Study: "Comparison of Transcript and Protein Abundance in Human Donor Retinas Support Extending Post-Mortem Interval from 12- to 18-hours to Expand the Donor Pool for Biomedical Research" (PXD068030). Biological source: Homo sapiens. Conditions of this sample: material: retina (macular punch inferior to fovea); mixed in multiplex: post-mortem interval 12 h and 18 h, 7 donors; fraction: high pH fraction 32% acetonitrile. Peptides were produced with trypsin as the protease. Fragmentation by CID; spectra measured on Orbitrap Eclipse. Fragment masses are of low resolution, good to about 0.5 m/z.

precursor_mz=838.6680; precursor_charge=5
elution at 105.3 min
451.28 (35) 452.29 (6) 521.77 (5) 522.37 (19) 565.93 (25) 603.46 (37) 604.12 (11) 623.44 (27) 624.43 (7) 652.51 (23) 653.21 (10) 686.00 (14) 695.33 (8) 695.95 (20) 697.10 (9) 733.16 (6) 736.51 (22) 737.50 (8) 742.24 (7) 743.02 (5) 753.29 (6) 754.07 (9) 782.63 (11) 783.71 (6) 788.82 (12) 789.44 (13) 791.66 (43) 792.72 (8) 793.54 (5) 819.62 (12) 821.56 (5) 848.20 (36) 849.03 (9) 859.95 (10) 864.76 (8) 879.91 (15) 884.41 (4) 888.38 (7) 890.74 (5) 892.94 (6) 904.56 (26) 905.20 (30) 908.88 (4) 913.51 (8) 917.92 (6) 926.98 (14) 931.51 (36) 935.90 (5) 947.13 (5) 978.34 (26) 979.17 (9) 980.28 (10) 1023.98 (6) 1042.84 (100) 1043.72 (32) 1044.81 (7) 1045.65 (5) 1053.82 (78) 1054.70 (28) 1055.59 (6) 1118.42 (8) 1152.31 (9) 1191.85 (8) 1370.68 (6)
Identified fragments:
y1: 451.28
y1+i: 452.29
y2: 522.37
y3: 623.44
y3+i: 624.43
y4: 736.51
y4+i: 737.50
b13^2: 791.66
b14^2: 848.20
b16^2: 978.34
b17^2: 1042.84
y18^2: 1053.82
y19^2: 1118.42
y20^2: 1191.85
Candidates: {"[+304.2071]-GITSVVPSHQATVLLFEPSN[+0.9840]GTLLAVMDGNVITAK[+304.2071]": "80%"}